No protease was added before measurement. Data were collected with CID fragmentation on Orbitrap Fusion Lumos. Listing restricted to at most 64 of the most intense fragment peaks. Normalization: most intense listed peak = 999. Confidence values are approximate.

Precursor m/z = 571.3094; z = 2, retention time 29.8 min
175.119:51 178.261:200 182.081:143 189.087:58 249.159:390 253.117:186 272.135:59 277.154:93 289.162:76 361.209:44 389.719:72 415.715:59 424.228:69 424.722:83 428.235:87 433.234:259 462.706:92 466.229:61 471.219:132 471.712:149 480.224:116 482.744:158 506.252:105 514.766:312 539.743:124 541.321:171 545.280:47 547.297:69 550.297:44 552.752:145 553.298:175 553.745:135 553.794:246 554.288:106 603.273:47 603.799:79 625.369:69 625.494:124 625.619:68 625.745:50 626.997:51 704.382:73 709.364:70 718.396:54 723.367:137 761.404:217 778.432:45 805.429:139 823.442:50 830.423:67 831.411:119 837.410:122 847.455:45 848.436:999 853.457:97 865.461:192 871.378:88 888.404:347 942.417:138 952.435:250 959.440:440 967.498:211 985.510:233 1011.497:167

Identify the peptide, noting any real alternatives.
- IYSGYIRNR (high)

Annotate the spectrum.
y1: 175.12
a2: 249.16
y2-NH3: 272.14
b2: 277.15
y2: 289.16
y5++: 361.21
y6++: 389.72
y7-H2O++: 424.23
y7-NH3++: 424.72
y3-NH3: 428.24
y7++: 433.23
y8-NH3++: 506.25
y8++: 514.77
y4-NH3: 541.32
internal YIRN: 547.30
y5-NH3: 704.38
y6-NH3: 761.40
y6: 778.43
y7-H2O: 847.46
y7-NH3: 848.44
b7: 853.46
y7: 865.46
b8: 967.50
y8-NH3: 1011.50
Likely co-fragmented peptide: TSDNGKDGLAY (2+), giving y1 182.08, b2 189.09, y2 253.12, b6 603.27, y7 723.37, y8 837.41, b9 888.40, y9 952.44, b10 959.44